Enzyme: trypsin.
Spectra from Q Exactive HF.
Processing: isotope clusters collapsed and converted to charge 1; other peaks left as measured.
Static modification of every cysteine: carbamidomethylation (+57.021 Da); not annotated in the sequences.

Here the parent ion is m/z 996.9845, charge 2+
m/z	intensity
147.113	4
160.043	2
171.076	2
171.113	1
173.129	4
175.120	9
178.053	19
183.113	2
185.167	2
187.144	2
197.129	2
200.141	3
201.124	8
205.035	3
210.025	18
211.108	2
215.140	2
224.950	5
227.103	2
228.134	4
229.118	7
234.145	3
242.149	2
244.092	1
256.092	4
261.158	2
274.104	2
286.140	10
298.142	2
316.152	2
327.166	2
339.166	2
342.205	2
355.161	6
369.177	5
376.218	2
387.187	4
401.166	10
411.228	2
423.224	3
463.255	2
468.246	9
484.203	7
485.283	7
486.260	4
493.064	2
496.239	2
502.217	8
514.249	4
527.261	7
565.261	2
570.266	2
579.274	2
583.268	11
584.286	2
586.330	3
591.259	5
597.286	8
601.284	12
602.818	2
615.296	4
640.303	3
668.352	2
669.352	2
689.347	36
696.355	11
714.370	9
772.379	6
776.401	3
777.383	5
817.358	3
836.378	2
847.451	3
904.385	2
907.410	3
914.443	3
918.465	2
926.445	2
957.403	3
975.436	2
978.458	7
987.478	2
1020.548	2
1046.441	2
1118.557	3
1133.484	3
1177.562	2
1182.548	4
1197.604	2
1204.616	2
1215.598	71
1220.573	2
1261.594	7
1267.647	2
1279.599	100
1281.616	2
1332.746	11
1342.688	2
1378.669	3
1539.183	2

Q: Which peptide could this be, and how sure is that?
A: IDLGDTVPGFAAM(ox)PESAASK
How sure: firm, 99%

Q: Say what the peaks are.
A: 147.113 y1 | 171.113 internal LG | 197.129 internal VP | 201.124 a2 | 211.108 b2-H2O | 227.103 internal PE | 229.118 b2 | 234.145 y2 | 256.092 internal GDT-H2O | 274.104 internal GDT | 286.140 internal DLG | 298.142 internal DTV-H2O | 316.152 internal DTV | 342.205 b3 | 376.218 y4 | 387.187 internal LGDT | 401.166 internal DLGD | 463.255 y5 | 496.239 b5-H2O | 514.249 b5 | 583.268 y12-NH3^2+ | 591.259 internal PGFAAM(ox) | 597.286 b6-H2O | 615.296 b6 | 640.303 y13^2+ | 689.347 y7 | 696.355 b7-H2O | 714.370 b7 | 772.379 y8-CH4SO | 836.378 y8 | 907.410 y9 | 978.458 y10 | 1182.548 y12 | 1215.598 y13-CH4SO | 1261.594 y13-H2O | 1279.599 y13 | 1378.669 y14